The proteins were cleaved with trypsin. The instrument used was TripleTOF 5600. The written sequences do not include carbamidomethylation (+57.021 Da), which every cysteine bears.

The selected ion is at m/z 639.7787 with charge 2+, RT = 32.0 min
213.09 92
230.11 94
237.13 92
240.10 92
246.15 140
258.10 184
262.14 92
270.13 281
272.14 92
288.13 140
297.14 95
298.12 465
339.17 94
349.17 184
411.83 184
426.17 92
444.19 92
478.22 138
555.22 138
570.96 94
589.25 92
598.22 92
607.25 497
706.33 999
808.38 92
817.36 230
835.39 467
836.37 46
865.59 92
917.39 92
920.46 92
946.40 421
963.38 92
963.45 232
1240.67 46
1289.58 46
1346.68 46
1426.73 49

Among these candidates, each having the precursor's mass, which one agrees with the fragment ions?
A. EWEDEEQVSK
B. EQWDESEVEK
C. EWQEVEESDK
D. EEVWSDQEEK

Option C.

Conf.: confident
Assignments: y2 (262.14), y3 (349.17), y4 (478.22), y5 (607.25), y6 (706.33), b3 (444.19), y5-H2O (589.25), y7-H2O (817.36), y8-NH3 (946.40), b2-H2O (298.12), b4-H2O (555.22), a2 (288.13)